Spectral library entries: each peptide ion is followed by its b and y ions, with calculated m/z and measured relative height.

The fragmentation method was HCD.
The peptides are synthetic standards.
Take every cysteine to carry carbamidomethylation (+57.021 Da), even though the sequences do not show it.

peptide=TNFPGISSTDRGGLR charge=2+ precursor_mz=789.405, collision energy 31
608.326(100)(y12 2+) 216.098(93)(b2) 558.347(75)(y5) 681.860(44)(y13 2+) 175.119(40)(y1) 402.246(24)(y4) 363.166(22)(b3) 1215.644(16)(y12)
1403.691(15)(b14) 738.881(14)(y14 2+) 1020.463(13)(b10) 630.325(8)(b6) 948.486(7)(y9) 517.241(6)(b5) 474.746(5)(y9 2+) 431.230(4)(y8 2+)
531.289(4)(y10 2+) 1118.591(4)(y11) 1176.564(4)(b11) 717.357(3)(b7) 861.454(3)(y8) 1061.570(3)(y10) 345.224(2)(y3) 460.219(2)(b4)
559.799(2)(y11 2+) 702.349(2)(b14 2+)

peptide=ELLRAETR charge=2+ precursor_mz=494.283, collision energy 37
276.167(100)(y2) 712.399(43)(b6) 476.246(36)(y4) 175.119(34)(y1) 429.761(27)(y7 2+) 243.134(19)(b2) 512.319(10)(b4) 583.356(8)(b5)
405.209(7)(y3) 373.219(6)(y6 2+) 813.446(6)(b7) 316.677(4)(y5 2+)

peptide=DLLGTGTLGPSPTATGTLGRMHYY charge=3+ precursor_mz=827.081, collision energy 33
229.118(100)(b2) 734.356(59)(y13 2+) 854.909(56)(y16 2+) 826.398(47)(y15 2+) 1097.520(24)(y9) 911.451(19)(y17 2+) 342.202(17)(b3) 345.145(17)(y2)
1198.567(17)(y10) 399.224(14)(b4) 182.081(13)(y1) 482.203(11)(y3) 1069.520(11)(y21 2+) 939.451(9)(y7) 990.486(8)(y19 2+) 1269.604(8)(y11)
769.345(7)(y5) 777.872(7)(y14 2+) 961.975(7)(y18 2+) 500.271(6)(b5) 1040.498(6)(y8) 658.341(5)(b7) 1467.705(5)(y13) 1041.010(4)(y20 2+)
1109.584(4)(b12) 470.229(3)(y7 2+) 685.830(3)(y12 2+) 771.425(3)(b8) 1370.652(3)(y12) 599.787(2)(y10 2+)